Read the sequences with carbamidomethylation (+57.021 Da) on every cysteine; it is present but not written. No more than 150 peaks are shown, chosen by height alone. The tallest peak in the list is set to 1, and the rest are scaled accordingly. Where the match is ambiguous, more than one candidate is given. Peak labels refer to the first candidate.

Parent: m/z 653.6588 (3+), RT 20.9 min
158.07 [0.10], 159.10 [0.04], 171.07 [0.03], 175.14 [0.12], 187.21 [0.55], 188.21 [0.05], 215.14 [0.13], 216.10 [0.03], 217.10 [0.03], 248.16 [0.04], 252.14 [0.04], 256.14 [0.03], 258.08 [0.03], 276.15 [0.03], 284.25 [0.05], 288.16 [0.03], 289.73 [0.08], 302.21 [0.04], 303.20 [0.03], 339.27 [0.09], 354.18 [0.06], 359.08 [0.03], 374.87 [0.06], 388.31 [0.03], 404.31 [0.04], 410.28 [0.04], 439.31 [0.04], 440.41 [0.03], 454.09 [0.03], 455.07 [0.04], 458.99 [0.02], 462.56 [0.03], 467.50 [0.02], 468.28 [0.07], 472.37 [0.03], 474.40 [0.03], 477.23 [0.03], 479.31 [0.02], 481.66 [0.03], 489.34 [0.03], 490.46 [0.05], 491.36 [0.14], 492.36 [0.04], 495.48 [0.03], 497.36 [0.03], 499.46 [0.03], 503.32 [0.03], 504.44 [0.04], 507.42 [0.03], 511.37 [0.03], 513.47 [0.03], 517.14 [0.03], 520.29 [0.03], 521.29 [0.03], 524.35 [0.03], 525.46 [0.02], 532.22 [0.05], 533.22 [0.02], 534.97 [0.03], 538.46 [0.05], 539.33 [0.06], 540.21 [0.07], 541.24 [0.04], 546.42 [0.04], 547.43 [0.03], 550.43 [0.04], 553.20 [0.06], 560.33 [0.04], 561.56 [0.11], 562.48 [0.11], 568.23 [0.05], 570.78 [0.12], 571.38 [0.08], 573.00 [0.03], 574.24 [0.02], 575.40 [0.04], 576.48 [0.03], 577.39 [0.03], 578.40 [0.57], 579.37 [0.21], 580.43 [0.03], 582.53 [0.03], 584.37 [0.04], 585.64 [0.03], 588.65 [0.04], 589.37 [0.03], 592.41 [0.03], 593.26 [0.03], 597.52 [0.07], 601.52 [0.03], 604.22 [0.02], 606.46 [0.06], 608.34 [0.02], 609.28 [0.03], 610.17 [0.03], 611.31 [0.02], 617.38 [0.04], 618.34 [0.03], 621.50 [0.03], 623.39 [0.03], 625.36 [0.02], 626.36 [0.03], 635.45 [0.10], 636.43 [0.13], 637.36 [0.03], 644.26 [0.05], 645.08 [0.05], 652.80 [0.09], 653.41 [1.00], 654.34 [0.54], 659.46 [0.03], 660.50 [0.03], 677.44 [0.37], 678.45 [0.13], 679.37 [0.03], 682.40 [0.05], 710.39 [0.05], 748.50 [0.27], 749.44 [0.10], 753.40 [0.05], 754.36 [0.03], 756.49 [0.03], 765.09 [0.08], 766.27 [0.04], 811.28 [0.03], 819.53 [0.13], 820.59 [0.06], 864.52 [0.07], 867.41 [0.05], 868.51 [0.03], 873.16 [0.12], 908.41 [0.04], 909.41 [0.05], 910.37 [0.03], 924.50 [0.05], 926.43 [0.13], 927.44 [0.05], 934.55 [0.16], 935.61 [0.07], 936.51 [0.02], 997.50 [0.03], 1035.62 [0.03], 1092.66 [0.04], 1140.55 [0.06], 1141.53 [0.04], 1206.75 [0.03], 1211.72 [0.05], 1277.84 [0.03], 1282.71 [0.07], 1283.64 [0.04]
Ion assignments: 175.14 y1, 187.21 a2, 215.14 b2, 284.25 b3-H2O, 289.73 y5 2+, 302.21 b3, 339.27 y6 2+, 374.87 y7 2+, 404.31 y3, 491.36 y4, 492.36 y4 M+1, 560.33 y5-H2O, 568.23 b5, 570.78 b11 2+, 578.40 y5, 579.37 y5 M+1, 597.52 b12-H2O 2+, 606.46 b12 2+, 659.46 y6-H2O, 677.44 y6, 678.45 y6 M+1, 682.40 b6, 748.50 y7, 749.44 y7 M+1, 753.40 b7, 754.36 b7 M+1, 765.09 y15 2+, 819.53 y8, 820.59 y8 M+1, 867.41 b8, 868.51 b8 M+1, 873.16 y17 2+, 924.50 b9, 934.55 y9, 935.61 y9 M+1, 1035.62 y10, 1092.66 y11, 1140.55 b11, 1141.53 b11 M+1, 1206.75 y12, 1211.72 b12, 1282.71 b13, 1283.64 b13 M+1
Candidate: TISEHNANGTDAAVSSTKR (0.99)
Theoretical neutral mass: 1957.9453 Da
Precursor mass error: +4.7 ppm
Share of listed intensity explained: 44%
Source protein: Uncharacterized protein (28H13.155, Q586X8)

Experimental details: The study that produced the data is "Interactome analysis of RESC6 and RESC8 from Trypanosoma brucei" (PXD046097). The biological material was derived from Trypanosoma brucei. Experimental condition: strain: procyclic form 29-13; material: mitochondrial extract; extract: streptavidin pulldown of biotinylated proteins; genotype: RESC8-TurboID, RESC14 RNAi. The proteins underwent trypsin digestion. MS instrument: Orbitrap Fusion Lumos | fragmentation: HCD. Fragment tolerance: 0.5 m/z.